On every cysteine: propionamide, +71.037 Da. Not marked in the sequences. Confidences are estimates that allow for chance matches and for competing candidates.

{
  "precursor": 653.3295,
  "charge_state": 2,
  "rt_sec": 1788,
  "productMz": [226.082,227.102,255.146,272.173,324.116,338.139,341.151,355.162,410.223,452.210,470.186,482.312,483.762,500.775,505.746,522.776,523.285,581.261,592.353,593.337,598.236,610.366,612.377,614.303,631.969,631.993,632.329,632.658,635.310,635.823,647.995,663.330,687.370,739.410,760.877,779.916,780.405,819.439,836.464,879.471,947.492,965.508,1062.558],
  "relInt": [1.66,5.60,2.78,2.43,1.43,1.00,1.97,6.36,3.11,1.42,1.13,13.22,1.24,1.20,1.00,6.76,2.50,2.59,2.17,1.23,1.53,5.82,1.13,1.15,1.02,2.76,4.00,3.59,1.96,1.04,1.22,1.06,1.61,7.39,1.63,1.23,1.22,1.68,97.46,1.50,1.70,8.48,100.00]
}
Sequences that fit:
* NEPEPEQPIPR: 0.99
Calculated mass: 1304.6361 Da; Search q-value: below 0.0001; Species: Homo sapiens; Neutral mass: 1304.644 Da
Peak identities: b2-H2O 226.082; EP internal 227.102; y2-NH3 255.146; y2 272.173; b3-NH3 324.116; b3 341.151; PEQ internal 355.162; y7-NH3^2 410.223; b4 470.186; y4 482.312; y9-H2O^2 522.776; PEPEQ internal 581.261; y5-NH3 593.337; y5 610.366; y6 739.410; y7-NH3 819.439; y7 836.464; y8-H2O 947.492; y8 965.508; y9 1062.558

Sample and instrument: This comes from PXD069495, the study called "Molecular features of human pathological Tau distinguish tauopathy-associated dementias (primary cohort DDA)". Organism(s): Homo sapiens. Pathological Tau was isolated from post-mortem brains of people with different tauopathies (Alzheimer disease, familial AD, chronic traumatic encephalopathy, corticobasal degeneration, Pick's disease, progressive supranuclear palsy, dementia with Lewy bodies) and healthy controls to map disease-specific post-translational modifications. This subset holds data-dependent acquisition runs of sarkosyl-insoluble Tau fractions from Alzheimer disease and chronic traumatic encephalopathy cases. Experimental condition: material: cerebral cortex; clinical group: Alzheimer disease; extract: sarkosyl-insoluble fraction. Proteins were cut into peptides with trypsin. Instrument | timsTOF Pro.